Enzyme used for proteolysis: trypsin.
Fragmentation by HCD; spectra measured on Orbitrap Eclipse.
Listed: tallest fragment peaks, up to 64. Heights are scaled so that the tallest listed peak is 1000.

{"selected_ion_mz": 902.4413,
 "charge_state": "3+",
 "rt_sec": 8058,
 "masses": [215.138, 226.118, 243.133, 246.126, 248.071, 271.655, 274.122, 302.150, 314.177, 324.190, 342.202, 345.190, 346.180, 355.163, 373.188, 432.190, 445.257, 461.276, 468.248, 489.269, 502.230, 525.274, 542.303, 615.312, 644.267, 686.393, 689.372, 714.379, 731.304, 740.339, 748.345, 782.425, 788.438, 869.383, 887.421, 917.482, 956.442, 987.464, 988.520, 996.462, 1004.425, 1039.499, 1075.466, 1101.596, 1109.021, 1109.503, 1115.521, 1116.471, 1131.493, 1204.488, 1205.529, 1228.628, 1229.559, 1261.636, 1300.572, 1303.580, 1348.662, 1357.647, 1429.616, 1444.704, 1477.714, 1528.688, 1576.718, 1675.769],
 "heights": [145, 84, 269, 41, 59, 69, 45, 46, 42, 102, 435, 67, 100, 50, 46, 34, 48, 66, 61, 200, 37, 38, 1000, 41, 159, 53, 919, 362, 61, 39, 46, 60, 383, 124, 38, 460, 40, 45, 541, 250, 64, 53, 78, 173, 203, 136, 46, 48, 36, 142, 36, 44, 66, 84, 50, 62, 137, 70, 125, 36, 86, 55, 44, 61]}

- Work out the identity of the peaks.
  346.180 y3, 445.257 y4, 542.303 y5, 271.655 y5 2+, 689.372 y6, 345.190 y6 2+, 788.438 y7, 917.482 y8, 988.520 y9, 1101.596 y10, 1261.636 y11, 1348.662 y12, 1477.714 y13, 996.462 y18 2+, 1109.021 y21 2+, 243.133 b2, 342.202 b3, 489.269 b4, 714.379 b7, 1115.521 b11, 1357.647 b13, 525.274 y5-NH3, 987.464 y18-H2O 2+, 324.190 b3-H2O, 215.138 a2, 461.276 a4, 226.118 int. PGA, 246.126 int. C[Carbamidomethyl]L-CO, 248.071 int. SC[Carbamidomethyl], 274.122 int. C[Carbamidomethyl]L, 302.150 int. FPG, 373.188 int. FPGA, 432.190 int. SC[Carbamidomethyl]LA, 644.267 int. PGSC[Carbamidomethyl]LE

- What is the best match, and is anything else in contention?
  EIVFPGAPGSC[Carbamidomethyl]LESC[Carbamidomethyl]LAEVFPVGNR
Match confidence: 99%
Competing matches: n/a

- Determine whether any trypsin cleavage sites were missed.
  Zero missed sites.

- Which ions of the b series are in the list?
  b2, b3, b4, b7, b11 and b13.